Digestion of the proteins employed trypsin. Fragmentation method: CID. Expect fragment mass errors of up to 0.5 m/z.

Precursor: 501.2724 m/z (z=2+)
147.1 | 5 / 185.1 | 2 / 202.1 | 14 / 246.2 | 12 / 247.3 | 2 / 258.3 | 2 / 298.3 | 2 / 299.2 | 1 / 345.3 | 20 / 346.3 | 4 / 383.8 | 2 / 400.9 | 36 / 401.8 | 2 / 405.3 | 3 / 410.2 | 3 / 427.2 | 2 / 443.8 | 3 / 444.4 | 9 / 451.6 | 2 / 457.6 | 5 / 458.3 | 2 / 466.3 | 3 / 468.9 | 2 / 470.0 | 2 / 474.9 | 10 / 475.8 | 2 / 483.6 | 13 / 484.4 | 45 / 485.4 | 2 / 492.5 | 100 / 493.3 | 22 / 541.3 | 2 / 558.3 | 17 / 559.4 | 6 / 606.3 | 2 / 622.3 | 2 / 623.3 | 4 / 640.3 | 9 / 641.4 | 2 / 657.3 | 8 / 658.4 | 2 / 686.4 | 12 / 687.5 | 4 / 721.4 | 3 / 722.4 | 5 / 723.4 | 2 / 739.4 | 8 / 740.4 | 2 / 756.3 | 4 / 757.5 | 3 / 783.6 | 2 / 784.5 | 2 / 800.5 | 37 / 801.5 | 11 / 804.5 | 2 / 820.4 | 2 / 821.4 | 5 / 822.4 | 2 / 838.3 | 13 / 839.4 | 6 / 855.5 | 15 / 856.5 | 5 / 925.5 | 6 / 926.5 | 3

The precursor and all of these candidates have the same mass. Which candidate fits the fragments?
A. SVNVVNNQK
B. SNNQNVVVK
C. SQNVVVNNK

Final answer: B, SNNQNVVVK. The number of matched b and y ions is 3 for A, 13 for B and 3 for C.

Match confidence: almost certain
Ion assignments: 147.1: y1+; 185.1: b2-NH3+; 202.1: b2+; 246.2: y2+; 345.3: y3+; 400.9: y7++; 427.2: b4-NH3+; 444.4: y4+; 492.5: precursor-H2O++; 493.3: precursor-NH3++; 558.3: y5+; 559.4: y5+ iso1; 640.3: b6-NH3+; 641.4: b6-NH3+ iso1; 657.3: b6+; 658.4: b6+ iso1; 686.4: y6+; 687.5: y6+ iso1; 739.4: b7-NH3+; 740.4: b7-NH3+ iso1; 756.3: b7+; 783.6: y7-NH3+; 800.5: y7+; 801.5: y7+ iso1; 855.5: b8+; 856.5: b8+ iso1